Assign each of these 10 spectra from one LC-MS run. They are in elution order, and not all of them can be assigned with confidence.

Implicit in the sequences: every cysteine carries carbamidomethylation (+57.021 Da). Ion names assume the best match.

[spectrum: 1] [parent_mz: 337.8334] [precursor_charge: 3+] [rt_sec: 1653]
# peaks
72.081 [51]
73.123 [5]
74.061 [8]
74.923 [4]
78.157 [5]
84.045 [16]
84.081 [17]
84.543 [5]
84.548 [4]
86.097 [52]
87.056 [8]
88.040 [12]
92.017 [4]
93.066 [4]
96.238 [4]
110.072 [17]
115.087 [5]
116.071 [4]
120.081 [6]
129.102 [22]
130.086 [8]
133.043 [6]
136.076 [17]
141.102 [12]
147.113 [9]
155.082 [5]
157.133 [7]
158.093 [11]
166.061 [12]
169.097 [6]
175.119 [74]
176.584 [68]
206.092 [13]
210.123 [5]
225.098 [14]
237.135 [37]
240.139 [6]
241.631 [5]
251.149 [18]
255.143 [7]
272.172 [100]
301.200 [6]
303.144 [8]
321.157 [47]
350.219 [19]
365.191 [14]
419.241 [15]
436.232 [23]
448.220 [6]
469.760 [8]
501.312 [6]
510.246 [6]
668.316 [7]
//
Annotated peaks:
- 272.172: y2
- 175.119: y1
- 86.097: imm. L/I
- 72.081: imm. V
- 237.135: b2
- 350.219: b3
- 251.149: int HI
- 110.072: imm. H
- 88.040: imm. D
- 158.093: y1-NH3
- 87.056: imm. N
- 255.143: y2-NH3
- 510.246: b4
- 133.043: imm. C(cam)
Proposed sequence: VHICNDPR picked at isotope +1 (prob. 0.95)
Formula: C41H67N15O13S
Monoisotopic mass: 1009.4763 Da
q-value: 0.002

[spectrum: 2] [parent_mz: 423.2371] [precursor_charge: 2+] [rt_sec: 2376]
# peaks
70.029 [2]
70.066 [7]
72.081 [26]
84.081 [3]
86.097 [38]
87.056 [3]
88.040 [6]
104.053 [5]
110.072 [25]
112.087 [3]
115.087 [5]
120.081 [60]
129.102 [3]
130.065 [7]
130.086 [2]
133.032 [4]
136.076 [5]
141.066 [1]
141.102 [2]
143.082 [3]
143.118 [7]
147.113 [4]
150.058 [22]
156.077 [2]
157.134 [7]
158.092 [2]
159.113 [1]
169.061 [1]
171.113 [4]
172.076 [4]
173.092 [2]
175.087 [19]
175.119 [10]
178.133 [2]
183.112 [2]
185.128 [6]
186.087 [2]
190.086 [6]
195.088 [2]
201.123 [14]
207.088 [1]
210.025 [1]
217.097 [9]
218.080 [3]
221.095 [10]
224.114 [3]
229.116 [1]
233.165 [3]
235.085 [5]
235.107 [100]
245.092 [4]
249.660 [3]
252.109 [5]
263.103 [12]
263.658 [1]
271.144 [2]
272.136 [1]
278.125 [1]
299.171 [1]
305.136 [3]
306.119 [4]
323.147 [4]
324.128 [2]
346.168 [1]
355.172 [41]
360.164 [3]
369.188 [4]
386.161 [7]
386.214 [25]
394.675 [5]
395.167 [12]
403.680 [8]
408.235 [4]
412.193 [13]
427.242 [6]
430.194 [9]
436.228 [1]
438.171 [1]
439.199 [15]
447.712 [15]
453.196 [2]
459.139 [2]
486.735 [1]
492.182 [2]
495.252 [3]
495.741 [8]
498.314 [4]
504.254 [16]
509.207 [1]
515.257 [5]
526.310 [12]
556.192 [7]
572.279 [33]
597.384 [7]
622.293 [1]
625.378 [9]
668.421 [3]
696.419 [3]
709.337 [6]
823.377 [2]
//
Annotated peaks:
- 72.081: imm. V
- 150.058: y1
- 526.310: b5
- 221.095: y2
- 625.378: b6
- 597.384: a6
- 427.242: b4
- 104.053: imm. M
- 498.314: a5
- 696.419: b7
- 112.087: imm. R-NH3
- 668.421: a7
- 263.658: b5^2
Proposed sequence: RAQAVVAM (prob. 0.30)

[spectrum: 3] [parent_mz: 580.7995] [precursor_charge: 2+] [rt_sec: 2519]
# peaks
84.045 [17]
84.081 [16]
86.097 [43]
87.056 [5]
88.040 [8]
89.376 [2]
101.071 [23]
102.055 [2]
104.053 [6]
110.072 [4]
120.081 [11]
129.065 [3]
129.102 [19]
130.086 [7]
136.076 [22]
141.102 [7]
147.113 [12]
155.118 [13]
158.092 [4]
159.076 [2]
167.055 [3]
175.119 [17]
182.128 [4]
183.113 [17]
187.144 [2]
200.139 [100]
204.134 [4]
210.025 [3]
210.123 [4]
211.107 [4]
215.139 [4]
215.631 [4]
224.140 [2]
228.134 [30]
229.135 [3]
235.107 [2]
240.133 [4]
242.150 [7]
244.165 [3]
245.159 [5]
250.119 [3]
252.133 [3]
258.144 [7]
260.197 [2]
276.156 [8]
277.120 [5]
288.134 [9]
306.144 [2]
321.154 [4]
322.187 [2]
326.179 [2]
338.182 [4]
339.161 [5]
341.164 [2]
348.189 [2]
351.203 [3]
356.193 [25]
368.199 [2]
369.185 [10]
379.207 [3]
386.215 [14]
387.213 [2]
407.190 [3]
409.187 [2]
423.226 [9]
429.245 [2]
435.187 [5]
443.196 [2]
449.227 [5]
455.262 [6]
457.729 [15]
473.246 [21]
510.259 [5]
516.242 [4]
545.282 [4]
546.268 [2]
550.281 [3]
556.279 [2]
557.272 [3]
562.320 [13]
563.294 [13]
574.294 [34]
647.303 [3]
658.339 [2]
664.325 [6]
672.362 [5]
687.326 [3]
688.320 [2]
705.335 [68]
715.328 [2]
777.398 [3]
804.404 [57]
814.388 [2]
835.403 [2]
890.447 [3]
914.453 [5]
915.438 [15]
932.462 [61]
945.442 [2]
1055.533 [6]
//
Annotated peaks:
- 200.139: a2
- 705.335: y6
- 932.462: y8
- 804.404: y7
- 86.097: imm. L/I
- 574.294: y5
- 228.134: b2
- 356.193: b3
- 101.071: imm. Q
- 473.246: y4
- 175.119: y1
- 84.045: imm. Q-NH3
- 457.729: y8-H2O^2
- 915.438: y8-NH3
- 386.215: y3
- 369.185: y3-NH3
- 242.150: int IQ
- 455.262: b4
- 104.053: imm. M
- 914.453: y8-H2O
- 87.056: a1
- 211.107: b2-NH3
- 338.182: b3-H2O
- 210.123: b2-H2O
- 158.092: y1-NH3
- 687.326: y6-H2O
- 557.272: y5-NH3
- 556.279: y5-H2O
Proposed sequence: NIQVMTSPNR picked at isotope +1 (prob. 0.99)
Formula: C47H82N16O16S
Monoisotopic mass: 1158.5815 Da
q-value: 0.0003

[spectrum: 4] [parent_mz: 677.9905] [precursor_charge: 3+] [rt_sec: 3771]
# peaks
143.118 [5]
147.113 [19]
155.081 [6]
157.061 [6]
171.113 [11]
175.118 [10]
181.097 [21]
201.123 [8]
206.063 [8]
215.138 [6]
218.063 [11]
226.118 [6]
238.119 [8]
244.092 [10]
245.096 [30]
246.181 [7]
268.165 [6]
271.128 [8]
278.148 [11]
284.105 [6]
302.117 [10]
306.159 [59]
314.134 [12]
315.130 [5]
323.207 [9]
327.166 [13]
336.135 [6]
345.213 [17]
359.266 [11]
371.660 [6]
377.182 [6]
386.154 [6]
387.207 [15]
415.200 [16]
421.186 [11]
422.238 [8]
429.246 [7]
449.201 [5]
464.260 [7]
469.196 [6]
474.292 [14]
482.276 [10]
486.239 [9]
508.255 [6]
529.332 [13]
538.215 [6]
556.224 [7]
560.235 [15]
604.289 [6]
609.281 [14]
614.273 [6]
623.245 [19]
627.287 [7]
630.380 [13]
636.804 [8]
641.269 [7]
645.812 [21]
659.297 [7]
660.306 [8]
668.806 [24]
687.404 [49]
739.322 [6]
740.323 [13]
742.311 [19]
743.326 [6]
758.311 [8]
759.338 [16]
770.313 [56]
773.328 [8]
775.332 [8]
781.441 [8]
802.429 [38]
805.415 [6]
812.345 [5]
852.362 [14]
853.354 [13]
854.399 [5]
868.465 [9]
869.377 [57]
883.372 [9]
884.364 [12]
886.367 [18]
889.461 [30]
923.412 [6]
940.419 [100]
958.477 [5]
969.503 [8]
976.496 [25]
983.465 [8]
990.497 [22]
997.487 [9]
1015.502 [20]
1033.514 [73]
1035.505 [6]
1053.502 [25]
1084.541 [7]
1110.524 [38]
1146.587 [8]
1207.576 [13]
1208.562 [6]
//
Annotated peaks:
- 1033.514: y11
- 687.404: y7
- 802.429: y8
- 889.461: y9
- 976.496: y10
- 181.097: b2-H2O
- 1015.502: y11-H2O
- 147.113: y1
- 886.367: b8
- 474.292: y4
- 630.380: y6
- 327.166: b4
- 171.113: a2
- 359.266: y3
- 238.119: b3-H2O
- 1146.587: y12
- 758.311: b7
- 246.181: y2
- 226.118: int PGA
- 508.255: y11-H2O^2
- 958.477: y10-H2O
Proposed sequence: TPGAW(ox)NDQIGSSDGGVDLVK (prob. 0.35)

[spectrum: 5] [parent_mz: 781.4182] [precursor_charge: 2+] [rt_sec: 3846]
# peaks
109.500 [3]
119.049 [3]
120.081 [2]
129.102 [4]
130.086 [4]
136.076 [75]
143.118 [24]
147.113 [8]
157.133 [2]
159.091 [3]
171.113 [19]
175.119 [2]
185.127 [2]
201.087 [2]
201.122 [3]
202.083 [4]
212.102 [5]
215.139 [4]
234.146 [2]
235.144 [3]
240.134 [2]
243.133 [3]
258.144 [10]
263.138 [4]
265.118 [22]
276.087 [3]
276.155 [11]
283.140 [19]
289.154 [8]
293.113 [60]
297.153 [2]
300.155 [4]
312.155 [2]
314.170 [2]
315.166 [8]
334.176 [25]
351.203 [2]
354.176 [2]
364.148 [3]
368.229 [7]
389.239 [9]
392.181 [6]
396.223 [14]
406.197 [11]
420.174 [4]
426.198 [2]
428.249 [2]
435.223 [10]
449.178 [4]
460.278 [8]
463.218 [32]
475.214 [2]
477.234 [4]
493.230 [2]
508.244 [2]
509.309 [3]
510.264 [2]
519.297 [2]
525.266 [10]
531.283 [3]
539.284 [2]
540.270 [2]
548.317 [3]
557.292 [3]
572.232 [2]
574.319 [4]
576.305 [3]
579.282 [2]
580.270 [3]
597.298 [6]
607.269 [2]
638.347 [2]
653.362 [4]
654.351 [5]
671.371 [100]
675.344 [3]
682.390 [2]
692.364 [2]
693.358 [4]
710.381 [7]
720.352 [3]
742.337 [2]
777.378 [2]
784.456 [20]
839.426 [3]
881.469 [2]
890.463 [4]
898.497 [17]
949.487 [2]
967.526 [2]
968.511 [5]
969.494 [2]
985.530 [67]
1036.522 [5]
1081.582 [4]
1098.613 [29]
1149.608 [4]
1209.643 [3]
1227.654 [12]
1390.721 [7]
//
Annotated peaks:
- 671.371: y6
- 136.076: imm. Y
- 985.530: y9
- 293.113: int YE
- 463.218: b4
- 1098.613: y10
- 334.176: b3
- 143.118: a2
- 265.118: int YE-CO
- 784.456: y7
- 171.113: b2
- 283.140: int PNA
- 898.497: y8
- 396.223: int LPNA
- 1227.654: y11
- 406.197: int YEI
- 276.155: y2
- 258.144: y2-H2O
- 525.266: int PNAIE
- 435.223: a4
- 389.239: y3
- 460.278: y4
- 147.113: y1
- 315.166: int ISN
- 1390.721: y12
- 392.181: int VYE
- 968.511: y9-NH3
- 212.102: int PN
- 654.351: y6-NH3
- 890.463: b8
- 202.083: int SN
- 215.139: int EI-CO
- 129.102: y1-H2O
- 130.086: y1-NH3
- 1081.582: y10-NH3
- 574.319: y5
- 653.362: y6-H2O
- 263.138: int VY
- 235.144: int VY-CO
- 557.292: y5-NH3
- 576.305: b5
- 1209.643: y11-H2O
- 201.122: int IS
- 243.133: int EI
- 185.127: int AI
- 967.526: y9-H2O
- 493.230: int YEIS
- 297.153: int ISN-H2O
- 314.170: int AIE
- 157.133: int AI-CO
- 777.378: b7
- 428.249: int ISNL
- 881.469: y8-NH3
Proposed sequence: AVYEISNLPNAIEK picked at isotope +1 (prob. 0.99)
Formula: C70H113N17O23
Monoisotopic mass: 1559.8195 Da
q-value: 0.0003

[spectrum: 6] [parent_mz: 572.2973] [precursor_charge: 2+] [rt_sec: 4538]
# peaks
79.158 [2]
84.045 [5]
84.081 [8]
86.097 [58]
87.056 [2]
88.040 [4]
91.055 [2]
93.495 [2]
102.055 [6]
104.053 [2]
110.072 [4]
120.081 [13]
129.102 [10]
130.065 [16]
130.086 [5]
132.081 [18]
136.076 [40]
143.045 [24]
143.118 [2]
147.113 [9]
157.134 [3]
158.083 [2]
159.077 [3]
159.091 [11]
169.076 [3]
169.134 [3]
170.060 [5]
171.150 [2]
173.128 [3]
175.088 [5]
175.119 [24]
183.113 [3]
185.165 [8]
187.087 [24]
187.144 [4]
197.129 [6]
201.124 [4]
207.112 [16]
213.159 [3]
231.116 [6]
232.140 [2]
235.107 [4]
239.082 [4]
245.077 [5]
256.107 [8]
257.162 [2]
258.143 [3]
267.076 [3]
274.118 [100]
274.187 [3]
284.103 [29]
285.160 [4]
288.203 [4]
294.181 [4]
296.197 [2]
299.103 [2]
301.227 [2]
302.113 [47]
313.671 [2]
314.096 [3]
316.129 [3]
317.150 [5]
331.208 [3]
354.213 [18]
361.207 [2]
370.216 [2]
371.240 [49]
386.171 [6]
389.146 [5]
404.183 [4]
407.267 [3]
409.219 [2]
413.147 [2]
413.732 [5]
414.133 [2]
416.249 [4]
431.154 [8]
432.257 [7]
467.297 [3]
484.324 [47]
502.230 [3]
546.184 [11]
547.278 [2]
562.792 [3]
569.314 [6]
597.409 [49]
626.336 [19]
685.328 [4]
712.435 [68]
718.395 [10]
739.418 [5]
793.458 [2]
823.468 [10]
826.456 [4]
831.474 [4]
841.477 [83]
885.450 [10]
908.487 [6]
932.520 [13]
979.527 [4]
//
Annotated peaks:
- 274.118: a2
- 841.477: y7
- 712.435: y6
- 86.097: imm. L/I
- 371.240: y3
- 597.409: y5
- 302.113: b2
- 484.324: y4
- 284.103: b2-H2O
- 175.119: y1
- 354.213: y3-NH3
- 546.184: b4
- 159.091: imm. W
- 823.468: y7-H2O
- 431.154: b3
- 197.129: int PV
- 102.055: imm. E
- 84.045: imm. E-H2O
- 245.077: int ED
- 88.040: a1
- 169.134: int PV-CO
- 467.297: y4-NH3
- 274.187: y2
- 562.792: prec-H2O^2
- 316.129: int WE
- 413.147: b3-H2O
- 257.162: y2-NH3
Proposed sequence: DWEDILPVR picked at isotope +1 (prob. 0.99)
Formula: C52H79N13O16
Monoisotopic mass: 1141.5768 Da
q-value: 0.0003

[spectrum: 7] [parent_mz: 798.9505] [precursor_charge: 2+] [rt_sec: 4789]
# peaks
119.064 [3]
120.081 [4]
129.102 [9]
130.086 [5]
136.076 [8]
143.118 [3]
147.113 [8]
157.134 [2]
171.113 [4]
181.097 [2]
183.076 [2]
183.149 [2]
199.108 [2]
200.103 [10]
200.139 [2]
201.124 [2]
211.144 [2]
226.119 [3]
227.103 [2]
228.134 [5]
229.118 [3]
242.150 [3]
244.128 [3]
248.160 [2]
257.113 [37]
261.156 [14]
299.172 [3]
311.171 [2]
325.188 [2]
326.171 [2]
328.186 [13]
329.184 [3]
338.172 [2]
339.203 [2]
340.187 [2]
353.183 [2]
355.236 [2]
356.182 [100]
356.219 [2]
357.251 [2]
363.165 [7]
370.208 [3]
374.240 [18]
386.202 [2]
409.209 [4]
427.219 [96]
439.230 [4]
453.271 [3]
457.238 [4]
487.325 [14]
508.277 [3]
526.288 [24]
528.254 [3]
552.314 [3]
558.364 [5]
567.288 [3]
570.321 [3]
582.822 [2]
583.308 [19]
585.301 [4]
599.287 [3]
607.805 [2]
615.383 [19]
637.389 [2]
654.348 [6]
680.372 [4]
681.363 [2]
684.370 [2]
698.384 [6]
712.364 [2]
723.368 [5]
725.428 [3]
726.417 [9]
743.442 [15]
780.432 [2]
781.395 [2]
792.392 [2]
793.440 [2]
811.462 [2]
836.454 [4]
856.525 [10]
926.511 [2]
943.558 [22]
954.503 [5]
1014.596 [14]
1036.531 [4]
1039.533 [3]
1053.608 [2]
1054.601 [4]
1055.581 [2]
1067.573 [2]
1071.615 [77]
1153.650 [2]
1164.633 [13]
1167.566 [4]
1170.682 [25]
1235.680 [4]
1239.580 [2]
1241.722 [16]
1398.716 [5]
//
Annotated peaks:
- 427.219: b4
- 1071.615: y10
- 1170.682: y11
- 526.288: b5
- 943.558: y8
- 583.308: b6
- 1014.596: y9
- 129.102: y1-H2O
- 147.113: y1
- 654.348: b7
- 130.086: y1-NH3
- 228.134: int VGA
- 409.209: b4-H2O
- 329.184: int AKT(fo)
- 508.277: b5-H2O
- 1053.608: y10-H2O
- 311.171: int AKT(fo)-H2O
- 386.202: int GAKT(fo)
- 1153.650: y11-NH3
Proposed sequence: LTPDVGAKT(fo)DKPAKK (prob. 0.15) or LTPDVGAKTDK(fo)PAKK (prob. 0.10) or LTPDVGAK(fo)TDKPAKK (prob. 0.05) or LTPDVGAKTDKPAK(fo)K (prob. 0.05)
The doubt is over which residue is modified.

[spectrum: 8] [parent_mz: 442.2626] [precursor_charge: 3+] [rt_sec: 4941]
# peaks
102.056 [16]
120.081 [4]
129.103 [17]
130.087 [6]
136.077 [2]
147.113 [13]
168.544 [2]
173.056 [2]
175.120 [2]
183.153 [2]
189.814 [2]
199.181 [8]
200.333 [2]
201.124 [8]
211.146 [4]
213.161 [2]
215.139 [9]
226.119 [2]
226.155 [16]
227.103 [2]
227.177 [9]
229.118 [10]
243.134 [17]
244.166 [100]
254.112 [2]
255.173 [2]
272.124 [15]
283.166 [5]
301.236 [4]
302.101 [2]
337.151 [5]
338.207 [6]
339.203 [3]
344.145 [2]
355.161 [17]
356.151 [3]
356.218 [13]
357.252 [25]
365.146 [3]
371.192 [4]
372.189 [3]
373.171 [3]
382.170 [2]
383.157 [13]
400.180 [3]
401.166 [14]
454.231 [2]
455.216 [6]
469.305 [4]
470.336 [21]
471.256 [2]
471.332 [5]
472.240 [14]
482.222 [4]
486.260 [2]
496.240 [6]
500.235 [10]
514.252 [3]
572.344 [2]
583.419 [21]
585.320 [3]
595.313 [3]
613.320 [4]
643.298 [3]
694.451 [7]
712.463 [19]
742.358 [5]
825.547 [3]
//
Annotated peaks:
- 244.166: y2
- 357.252: y3
- 583.419: y5
- 470.336: y4
- 712.463: y6
- 243.134: int LE
- 129.103: y1-H2O
- 226.155: y2-H2O
- 102.056: imm. E
- 272.124: int N(deam)GV
- 401.166: b4
- 472.240: a5
- 356.218: int LEI
- 147.113: y1
- 383.157: b4-H2O
- 500.235: b5
- 229.118: b2
- 215.139: int LE-CO
- 227.177: int IL
- 199.181: int IL-CO
- 201.124: a2
- 694.451: y6-H2O
- 130.087: y1-NH3
- 338.207: int LEI-H2O
- 742.358: b7
- 469.305: int LEIL
- 211.146: int LP
- 613.320: b6
- 482.222: b5-H2O
- 825.547: y7
- 595.313: b6-H2O
- 373.171: a4
- 213.161: int VL
- 344.145: b3
- 302.101: int EN(deam)G
- 173.056: int N(deam)G
Proposed sequence: VEN(deam)GVLEILLPK (prob. 0.98)
Formula: C61H105N13O19
Monoisotopic mass: 1323.7650 Da
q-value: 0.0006

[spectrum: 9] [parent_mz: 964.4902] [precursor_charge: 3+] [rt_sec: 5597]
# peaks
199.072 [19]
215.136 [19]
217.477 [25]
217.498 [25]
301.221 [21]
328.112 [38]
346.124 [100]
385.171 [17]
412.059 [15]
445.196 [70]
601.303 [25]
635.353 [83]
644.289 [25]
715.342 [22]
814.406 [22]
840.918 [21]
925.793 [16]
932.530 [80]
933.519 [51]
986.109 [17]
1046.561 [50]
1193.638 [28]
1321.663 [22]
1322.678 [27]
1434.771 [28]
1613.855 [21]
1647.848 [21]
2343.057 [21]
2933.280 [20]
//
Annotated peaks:
- 346.124: b3
- 635.353: y5
- 932.530: y8
- 445.196: b4
- 1046.561: y9
- 328.112: b3-H2O
- 1193.638: y10
- 1434.771: y12
- 644.289: b6
- 601.303: int PGGFLE
- 199.072: b2-H2O
Proposed sequence: (fo)-TSEVQAPGGFLENVLQFNPSLPVYTR (prob. 0.40)

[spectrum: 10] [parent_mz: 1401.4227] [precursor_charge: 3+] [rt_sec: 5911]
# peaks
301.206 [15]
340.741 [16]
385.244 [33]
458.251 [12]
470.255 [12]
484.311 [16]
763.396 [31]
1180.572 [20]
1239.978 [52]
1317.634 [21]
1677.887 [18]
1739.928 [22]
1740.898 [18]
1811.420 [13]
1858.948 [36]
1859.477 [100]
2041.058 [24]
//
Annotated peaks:
- 1858.948: y35^2
- 385.244: b4
- 763.396: y6
- 2041.058: y19
- 1739.928: y16
- 1317.634: y12
- 1180.572: y11
- 484.311: b5
Proposed sequence: TGLLVPPPLAFDVLAGVEEQLPGFPIVLHGSSSVPQEYVK picked at isotope +2 (prob. 0.50) or TGLLVPPPLAFDVLAGVEEQ(deam)LPGFPIVLHGSSSVPQEYVK picked at isotope +1 (prob. 0.10)
A deamidated peptide is hard to tell from a heavier isotope of the unmodified one.

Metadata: The origin of the sample is Segatella baroniae B14. Protein extraction, SDS-PAGE, in-gel tryptic digest, STAGE tips; nano-LC (C18, 110 min gradient) on Q Exactive HF-X, label-free quantification with MaxQuant. Conditions of this sample: strain: B14; material: cells; medium: M2-B. Digestion was done with trypsin. The technique used to fragment the peptides was HCD.